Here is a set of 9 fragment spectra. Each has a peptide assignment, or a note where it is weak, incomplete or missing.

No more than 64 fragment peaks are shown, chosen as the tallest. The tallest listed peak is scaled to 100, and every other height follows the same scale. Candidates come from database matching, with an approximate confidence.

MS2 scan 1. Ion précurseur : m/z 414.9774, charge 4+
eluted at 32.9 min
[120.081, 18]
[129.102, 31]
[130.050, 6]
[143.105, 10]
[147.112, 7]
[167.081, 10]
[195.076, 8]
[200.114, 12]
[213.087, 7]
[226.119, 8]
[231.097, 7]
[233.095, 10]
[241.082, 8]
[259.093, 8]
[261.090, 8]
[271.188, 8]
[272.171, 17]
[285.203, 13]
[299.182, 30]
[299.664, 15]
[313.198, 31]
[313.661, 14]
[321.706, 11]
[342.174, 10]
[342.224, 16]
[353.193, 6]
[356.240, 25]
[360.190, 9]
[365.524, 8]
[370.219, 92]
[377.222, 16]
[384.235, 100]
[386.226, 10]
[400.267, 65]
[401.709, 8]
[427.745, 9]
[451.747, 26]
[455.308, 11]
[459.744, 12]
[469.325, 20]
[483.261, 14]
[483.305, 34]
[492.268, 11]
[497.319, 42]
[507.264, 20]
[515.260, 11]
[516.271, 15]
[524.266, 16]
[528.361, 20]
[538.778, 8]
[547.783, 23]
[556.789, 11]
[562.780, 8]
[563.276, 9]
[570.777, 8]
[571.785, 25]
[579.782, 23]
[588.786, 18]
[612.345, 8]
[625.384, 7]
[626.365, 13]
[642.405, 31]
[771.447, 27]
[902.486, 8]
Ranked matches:
#1 [+57.0215]-RVALEEMENKPRK, 0.65
Precursor neutral mass: 1655.880 Da
Annotation:
129.102,y(1)-H2O+
147.112,y(1)+
231.097,internal EE-CO
233.095,internal EM-CO
241.082,internal EE-H2O
259.093,internal EE
261.090,internal EM
285.203,a(2)+
313.198,b(2)+
321.706,y(5)++
356.240,a(3)+
377.222,y(6)-H2O++
384.235,b(3)+
386.226,y(6)++
400.267,y(3)+
451.747,y(7)++
469.325,a(4)+
497.319,b(4)+
507.264,y(8)-H2O++
516.271,y(8)++
528.361,y(4)+
571.785,y(9)-H2O++
626.365,b(5)+
642.405,y(5)+
771.447,y(6)+
902.486,y(7)+

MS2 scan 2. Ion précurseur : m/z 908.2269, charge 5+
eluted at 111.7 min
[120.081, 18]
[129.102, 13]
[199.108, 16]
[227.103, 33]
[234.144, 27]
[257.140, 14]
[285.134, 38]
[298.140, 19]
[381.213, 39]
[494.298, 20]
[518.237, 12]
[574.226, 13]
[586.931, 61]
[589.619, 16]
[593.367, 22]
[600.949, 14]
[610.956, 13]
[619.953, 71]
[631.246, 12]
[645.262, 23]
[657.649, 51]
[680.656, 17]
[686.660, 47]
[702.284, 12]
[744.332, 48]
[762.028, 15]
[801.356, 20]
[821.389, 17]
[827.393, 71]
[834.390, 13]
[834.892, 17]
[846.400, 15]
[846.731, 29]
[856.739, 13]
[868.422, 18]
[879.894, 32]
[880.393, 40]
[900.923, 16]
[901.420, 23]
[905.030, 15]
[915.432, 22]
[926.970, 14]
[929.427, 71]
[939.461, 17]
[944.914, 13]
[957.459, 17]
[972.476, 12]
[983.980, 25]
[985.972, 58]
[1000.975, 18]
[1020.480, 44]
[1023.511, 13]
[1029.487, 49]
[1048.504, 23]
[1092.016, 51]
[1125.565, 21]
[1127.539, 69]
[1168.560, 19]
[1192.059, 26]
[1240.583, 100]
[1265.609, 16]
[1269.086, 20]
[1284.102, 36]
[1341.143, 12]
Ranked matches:
#1 HFSSDAVPH[+57.0215]PRFYC[+57.0215]VLSPEASEDDLNRLDSVAC[+57.0215]DVLFSK, 0.50
#2 HFSSD[+57.0215]AVPHPRFYC[+57.0215]VLSPEASEDDLNRLDSVAC[+57.0215]DVLFSK, 0.10
The doubt is over which residue is modified.
Precursor neutral mass: 4536.098 Da
Annotation for the leading candidate:
120.081,imm. F
129.102,y(1)-H2O+
199.108,internal PE-CO
227.103,internal PE
234.144,y(2)+
257.140,a(2)+
285.134,b(2)+
298.140,internal PEA
381.213,y(3)+
494.298,y(4)+
518.237,b(9)++
574.226,b(5)+
586.931,b(14)+++
593.367,y(5)+
619.953,b(15)+++
645.262,b(6)+
657.649,b(16)+++
686.660,b(17)+++
744.332,b(7)+
762.028,b(19)+++
827.393,y(22)+++
868.422,y(7)+
879.894,b(14)++
880.393,b(14)++ 13C
929.427,b(15)++
939.461,y(8)+
983.980,y(17)++
985.972,b(16)++
1020.480,b(17)-H2O++
1029.487,b(17)++
1048.504,y(18)++
1092.016,y(19)++
1125.565,y(10)+
1127.539,y(20)++
1192.059,y(21)++
1240.583,y(11)+
1284.102,y(23)++

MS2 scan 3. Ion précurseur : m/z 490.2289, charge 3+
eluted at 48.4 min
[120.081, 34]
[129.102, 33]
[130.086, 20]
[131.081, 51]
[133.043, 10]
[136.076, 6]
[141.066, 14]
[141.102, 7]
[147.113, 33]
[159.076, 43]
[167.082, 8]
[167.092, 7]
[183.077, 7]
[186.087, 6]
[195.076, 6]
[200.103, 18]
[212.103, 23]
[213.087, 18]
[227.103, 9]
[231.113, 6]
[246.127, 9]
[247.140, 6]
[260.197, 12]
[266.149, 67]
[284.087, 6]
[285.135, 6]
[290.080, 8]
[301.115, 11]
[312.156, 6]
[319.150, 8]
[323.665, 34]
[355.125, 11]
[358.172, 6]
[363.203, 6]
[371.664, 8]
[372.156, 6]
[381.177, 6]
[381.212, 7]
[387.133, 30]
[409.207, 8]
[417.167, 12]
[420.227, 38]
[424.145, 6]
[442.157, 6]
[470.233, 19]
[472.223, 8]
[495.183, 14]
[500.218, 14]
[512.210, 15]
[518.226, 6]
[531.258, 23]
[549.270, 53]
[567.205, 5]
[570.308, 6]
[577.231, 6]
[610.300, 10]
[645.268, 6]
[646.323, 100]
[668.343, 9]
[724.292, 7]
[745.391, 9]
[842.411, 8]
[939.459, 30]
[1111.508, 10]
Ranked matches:
#1 ASAQGDPD[-18.0106]VPEC[+57.0215]LK, 0.90
Mods: dehydration on D8 and carbamidomethylation on C12 | Molecular formula: C61H97N17O23S | Precursor neutral mass: 1467.665 Da | Stretches of unproven order: A1-S2, A3-Q4, G5-D6
Annotation:
129.102,y(1)-H2O+
130.086,y(1)-NH3+
131.081,a(2)+
133.043,imm. C(cam)
141.066,b(2)-H2O+
147.113,y(1)+
159.076,b(2)+
167.082,internal PD[-18.0106]-CO
186.087,internal QG
195.076,internal PD[-18.0106]
200.103,internal AQ
212.103,b(3)-H2O+
213.087,internal DP
227.103,internal PE
260.197,y(2)+
290.080,internal EC[+57.0215]
301.115,internal QGD
323.665,y(5)++
358.172,b(4)+
387.133,internal PEC[+57.0215]
420.227,y(3)+
470.233,y(8)++
500.218,internal PEC[+57.0215]L
512.210,b(6)-H2O+
531.258,y(4)-H2O+
549.270,y(4)+
646.323,y(5)+
724.292,b(8)+
745.391,y(6)+
842.411,y(7)+
939.459,y(8)+
1111.508,y(10)+

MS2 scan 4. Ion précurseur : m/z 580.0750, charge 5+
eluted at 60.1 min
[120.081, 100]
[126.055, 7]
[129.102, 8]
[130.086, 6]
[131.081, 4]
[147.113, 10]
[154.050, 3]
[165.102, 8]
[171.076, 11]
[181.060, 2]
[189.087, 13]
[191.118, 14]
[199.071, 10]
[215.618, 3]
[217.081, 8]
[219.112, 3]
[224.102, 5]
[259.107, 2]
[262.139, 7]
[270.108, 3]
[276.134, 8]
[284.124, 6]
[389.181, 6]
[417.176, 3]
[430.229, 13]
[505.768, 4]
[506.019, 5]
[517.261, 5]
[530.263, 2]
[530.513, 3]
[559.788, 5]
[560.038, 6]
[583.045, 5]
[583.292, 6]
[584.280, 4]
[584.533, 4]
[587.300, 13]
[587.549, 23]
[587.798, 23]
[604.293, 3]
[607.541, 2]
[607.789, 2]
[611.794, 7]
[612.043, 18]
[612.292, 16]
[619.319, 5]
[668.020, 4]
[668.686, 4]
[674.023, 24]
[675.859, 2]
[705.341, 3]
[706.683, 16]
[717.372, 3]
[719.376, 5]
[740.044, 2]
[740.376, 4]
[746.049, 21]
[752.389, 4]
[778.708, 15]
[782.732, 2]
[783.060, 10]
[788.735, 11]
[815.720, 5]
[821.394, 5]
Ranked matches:
#1 ESAFQSEPRISESLVRHAS[+79.9663]TSSPADK, 0.80
Precursor neutral mass: 2895.339 Da
Annotation:
120.081,imm. F
129.102,y(1)-H2O+
130.086,y(1)-NH3+
147.113,y(1)+
189.087,a(2)+
191.118,internal AF-CO
199.071,b(2)-H2O+
215.618,y(4)++
217.081,b(2)+
219.112,internal AF
262.139,y(2)+
270.108,b(3)-H2O+
276.134,internal FQ
284.124,internal PAD
417.176,b(4)-H2O+
430.229,y(4)+
517.261,y(5)+
604.293,y(6)+
607.789,b(11)-H2O++
619.319,y(12)-H3PO4++
675.859,y(13)-H3PO4++
705.341,y(7)+
706.683,y(19)+++
719.376,y(14)-H3PO4++
778.708,y(21)+++
821.394,y(22)+++

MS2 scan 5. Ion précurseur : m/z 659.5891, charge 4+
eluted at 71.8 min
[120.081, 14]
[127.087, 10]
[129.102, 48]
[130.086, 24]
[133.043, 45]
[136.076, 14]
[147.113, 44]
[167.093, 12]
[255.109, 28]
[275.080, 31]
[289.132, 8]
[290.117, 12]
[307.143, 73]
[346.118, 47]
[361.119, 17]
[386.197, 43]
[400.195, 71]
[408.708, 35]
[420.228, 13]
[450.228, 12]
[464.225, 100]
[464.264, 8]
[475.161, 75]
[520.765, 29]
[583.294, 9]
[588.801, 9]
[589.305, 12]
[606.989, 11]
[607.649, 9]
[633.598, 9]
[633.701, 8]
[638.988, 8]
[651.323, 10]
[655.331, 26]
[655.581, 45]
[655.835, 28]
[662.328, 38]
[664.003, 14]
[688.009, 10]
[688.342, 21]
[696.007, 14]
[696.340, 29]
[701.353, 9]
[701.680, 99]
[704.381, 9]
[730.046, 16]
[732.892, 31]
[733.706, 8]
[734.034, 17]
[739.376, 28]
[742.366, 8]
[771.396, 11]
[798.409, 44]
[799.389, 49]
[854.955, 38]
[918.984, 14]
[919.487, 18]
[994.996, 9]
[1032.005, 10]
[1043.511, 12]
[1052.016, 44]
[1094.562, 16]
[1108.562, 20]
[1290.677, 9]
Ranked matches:
#1 [+57.0215]-ADRVYHQLMGHRPQLENLLC[+57.0215]K, 0.60
#2 AD[+57.0215]RVYHQLMGHRPQLENLLC[+57.0215]K, 0.05
The doubt is over which residue is modified.
Precursor neutral mass: 2634.327 Da
Annotation for the leading candidate:
129.102,y(1)-H2O+
130.086,y(1)-NH3+
133.043,imm. C(cam)
136.076,imm. Y
147.113,y(1)+
289.132,y(2)-H2O+
290.117,y(2)-NH3+
307.143,y(2)+
400.195,b(3)+
420.228,y(3)+
464.225,b(7)++
520.765,b(8)++
655.331,p-NH3++++
655.581,p-NH3++++ 13C
655.835,p-NH3++++ 13C2
662.328,b(5)+
701.680,b(17)+++
704.381,y(11)++
732.892,y(12)++
739.376,b(18)+++
798.409,y(13)++
799.389,b(6)+
854.955,y(14)++
918.984,y(15)++
919.487,y(15)++ 13C
994.996,b(16)++
1043.511,b(17)-NH3++
1052.016,b(17)++
1108.562,b(18)++

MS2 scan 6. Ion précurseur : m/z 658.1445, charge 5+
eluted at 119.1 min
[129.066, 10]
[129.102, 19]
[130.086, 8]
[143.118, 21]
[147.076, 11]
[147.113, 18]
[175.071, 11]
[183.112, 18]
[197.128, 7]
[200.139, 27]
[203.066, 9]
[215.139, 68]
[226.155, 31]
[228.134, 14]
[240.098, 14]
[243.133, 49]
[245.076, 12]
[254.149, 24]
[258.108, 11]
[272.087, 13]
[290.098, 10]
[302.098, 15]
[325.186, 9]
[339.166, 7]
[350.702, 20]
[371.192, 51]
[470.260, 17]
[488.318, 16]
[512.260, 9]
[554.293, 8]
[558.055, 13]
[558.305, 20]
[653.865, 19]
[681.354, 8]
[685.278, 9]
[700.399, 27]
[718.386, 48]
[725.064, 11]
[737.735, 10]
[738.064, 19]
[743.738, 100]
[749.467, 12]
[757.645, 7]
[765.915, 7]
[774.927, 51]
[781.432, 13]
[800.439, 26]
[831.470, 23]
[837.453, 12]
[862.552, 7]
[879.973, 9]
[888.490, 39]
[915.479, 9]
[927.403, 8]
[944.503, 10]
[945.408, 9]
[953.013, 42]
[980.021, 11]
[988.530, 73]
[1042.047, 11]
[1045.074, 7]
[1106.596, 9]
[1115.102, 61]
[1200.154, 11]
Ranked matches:
#1 LEQVSSDEGIGT[-18.0106]LAENLLEALREHPDVNKK, 0.85
Mods: dehydration on T12 | Molecular formula: C141H232N40O50 | Precursor neutral mass: 3285.686 Da | Stretches of unproven order: L1-E2, S5-E8, G11-T12, A20-E23, P25-D26, V27-K29
Annotation:
129.102,y(1)-H2O+
130.086,y(1)-NH3+
147.076,internal SS-CO
147.113,y(1)+
175.071,internal SS
197.128,internal T[-18.0106]L
200.139,internal QV-CO
203.066,internal SD
215.139,a(2)+
228.134,internal QV
240.098,internal EQ-H2O
243.133,b(2)+
245.076,internal DE
254.149,internal IGT[-18.0106]
258.108,internal EQ
272.087,internal SSD-H2O
290.098,internal SSD
302.098,internal DEG
325.186,internal GT[-18.0106]LA
350.702,y(6)++
371.192,b(3)+
470.260,b(4)+
488.318,y(4)+
554.293,internal PDVNK
653.865,y(11)++
700.399,y(6)+
718.386,y(12)++
743.738,y(20)+++
765.915,y(13)-H2O++
774.927,y(13)++
781.432,y(21)+++
800.439,y(22)+++
831.470,y(14)++
837.453,y(7)+
879.973,y(15)-NH3++
888.490,y(15)++
927.403,b(9)-H2O+
944.503,y(16)-NH3++
945.408,b(9)+
953.013,y(16)++
980.021,y(17)-NH3++
988.530,y(17)++
1045.074,y(18)++
1106.596,y(20)-NH3++
1115.102,y(20)++
1200.154,y(22)++

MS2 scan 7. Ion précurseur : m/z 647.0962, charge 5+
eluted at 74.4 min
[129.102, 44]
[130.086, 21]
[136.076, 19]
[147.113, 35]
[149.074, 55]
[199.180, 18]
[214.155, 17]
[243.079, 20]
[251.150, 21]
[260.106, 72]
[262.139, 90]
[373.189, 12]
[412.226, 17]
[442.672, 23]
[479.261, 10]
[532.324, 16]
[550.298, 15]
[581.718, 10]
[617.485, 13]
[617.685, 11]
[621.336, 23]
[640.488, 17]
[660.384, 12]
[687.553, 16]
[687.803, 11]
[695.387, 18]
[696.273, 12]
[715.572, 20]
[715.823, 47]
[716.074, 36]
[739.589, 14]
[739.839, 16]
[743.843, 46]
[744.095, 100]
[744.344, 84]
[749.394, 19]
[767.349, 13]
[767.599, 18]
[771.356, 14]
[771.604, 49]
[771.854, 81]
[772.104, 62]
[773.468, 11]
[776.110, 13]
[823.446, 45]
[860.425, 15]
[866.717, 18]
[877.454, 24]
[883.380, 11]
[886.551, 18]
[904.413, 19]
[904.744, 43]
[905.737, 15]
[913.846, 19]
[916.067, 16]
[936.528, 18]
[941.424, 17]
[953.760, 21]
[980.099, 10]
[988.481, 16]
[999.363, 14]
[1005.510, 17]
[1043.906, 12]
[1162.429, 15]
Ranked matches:
#1 MQILVERFKPYC[+57.0215]NFDKYDED[-18.0106]HSGDDK, 0.10
#2 MQILVERFKPYC[+57.0215]NFDKYDEDHSGD[-18.0106]DK, 0.10
#3 MQILVERFKPYC[+57.0215]NFDKYDEDHS[-18.0106]GDDK, 0.10
#4 MQILVERFKPYC[+57.0215]NFDKYDE[-18.0106]DHSGDDK, 0.05
The doubt is over which residue is modified.
Precursor neutral mass: 3230.445 Da
Annotation for the leading candidate:
129.102,y(1)-H2O+
130.086,y(1)-NH3+
136.076,imm. Y
147.113,y(1)+
243.079,b(2)-NH3+
260.106,b(2)+
262.139,y(2)+
373.189,b(3)+
442.672,y(8)++
581.718,y(10)++
696.273,y(17)+++
904.413,b(21)+++
904.744,b(21)+++ 13C
913.846,y(15)++
916.067,y(22)+++
953.760,y(23)+++
999.363,y(9)+
1043.906,y(17)++
1162.429,y(10)+

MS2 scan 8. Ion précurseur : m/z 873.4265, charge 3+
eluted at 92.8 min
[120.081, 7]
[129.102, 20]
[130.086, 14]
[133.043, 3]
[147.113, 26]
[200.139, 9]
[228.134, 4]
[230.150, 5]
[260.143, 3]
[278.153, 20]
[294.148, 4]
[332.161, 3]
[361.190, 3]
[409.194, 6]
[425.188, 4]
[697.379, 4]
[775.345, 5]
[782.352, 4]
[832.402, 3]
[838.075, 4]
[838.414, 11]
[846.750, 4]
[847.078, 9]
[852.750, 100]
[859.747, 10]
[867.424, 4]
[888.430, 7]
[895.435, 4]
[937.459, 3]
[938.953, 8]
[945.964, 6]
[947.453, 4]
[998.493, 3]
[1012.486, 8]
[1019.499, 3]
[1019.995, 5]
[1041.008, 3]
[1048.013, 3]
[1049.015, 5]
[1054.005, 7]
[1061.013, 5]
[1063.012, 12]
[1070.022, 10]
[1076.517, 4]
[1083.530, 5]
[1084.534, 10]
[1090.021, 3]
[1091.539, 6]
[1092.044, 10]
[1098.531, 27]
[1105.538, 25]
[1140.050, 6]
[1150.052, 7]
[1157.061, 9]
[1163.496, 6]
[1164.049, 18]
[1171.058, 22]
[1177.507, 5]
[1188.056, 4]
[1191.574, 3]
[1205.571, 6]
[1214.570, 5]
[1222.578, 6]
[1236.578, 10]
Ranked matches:
#1 [+57.0215]-GLC[+57.0215]TGC[+57.0215]SRLDRTEIITFTAMMK, 0.25
Precursor neutral mass: 2617.258 Da
Annotation:
120.081,imm. F
129.102,y(1)-H2O+
130.086,y(1)-NH3+
133.043,imm. C(cam)
147.113,y(1)+
200.139,a(2)+
228.134,b(2)+
260.143,y(2)-H2O+
278.153,y(2)+
409.194,y(3)+
782.352,b(13)++
867.424,p-H2O+++
895.435,b(15)++
945.964,b(16)++
1019.499,b(17)++
1019.995,b(17)++ 13C
1061.013,b(18)-H2O++
1070.022,b(18)++
1105.538,b(19)++
1171.058,b(20)++
1177.507,b(10)+
1236.578,b(21)++

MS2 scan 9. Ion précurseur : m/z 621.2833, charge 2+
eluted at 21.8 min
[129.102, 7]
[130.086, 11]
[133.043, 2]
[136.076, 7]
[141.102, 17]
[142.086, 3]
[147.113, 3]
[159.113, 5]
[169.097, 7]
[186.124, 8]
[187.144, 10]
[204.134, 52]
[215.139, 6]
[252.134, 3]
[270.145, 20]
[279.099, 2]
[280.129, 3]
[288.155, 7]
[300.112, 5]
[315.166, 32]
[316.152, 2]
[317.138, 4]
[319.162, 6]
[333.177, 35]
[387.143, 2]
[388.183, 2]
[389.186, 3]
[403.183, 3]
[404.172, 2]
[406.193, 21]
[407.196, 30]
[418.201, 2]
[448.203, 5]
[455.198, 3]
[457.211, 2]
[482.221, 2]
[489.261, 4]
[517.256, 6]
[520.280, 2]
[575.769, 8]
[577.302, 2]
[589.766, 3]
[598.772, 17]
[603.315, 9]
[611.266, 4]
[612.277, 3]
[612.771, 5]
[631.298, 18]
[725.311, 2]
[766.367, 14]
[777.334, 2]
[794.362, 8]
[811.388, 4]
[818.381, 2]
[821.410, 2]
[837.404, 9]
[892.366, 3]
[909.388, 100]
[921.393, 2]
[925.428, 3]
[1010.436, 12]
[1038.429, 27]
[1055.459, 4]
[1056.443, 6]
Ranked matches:
#1 C[+57.0215]RSINYDEK[+57.0215], 0.45
#2 C[+57.0215]RSINYDE[+57.0215]K, 0.25
The doubt is over which residue is modified.
Precursor neutral mass: 1240.552 Da
Annotation for the leading candidate:
133.043,a(1)+
136.076,imm. Y
186.124,y(1)-H2O+
204.134,y(1)+
279.099,internal YD
300.112,b(2)-NH3+
315.166,y(2)-H2O+
316.152,b(5)++
317.138,b(2)+
333.177,y(2)+
387.143,b(3)-NH3+
404.172,b(3)+
448.203,y(3)+
455.198,b(7)++
489.261,a(4)+
517.256,b(4)+
611.266,y(4)+
612.277,p-H2O++
612.771,p-NH3++
631.298,b(5)+
725.311,y(5)+
766.367,a(6)+
777.334,b(6)-NH3+
794.362,b(6)+
892.366,b(7)-NH3+
909.388,b(7)+
925.428,y(7)+
1010.436,a(8)+
1038.429,b(8)+

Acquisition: Proteolysis: trypsin. MS/MS on Orbitrap Exploris 480, fragmentation by HCD.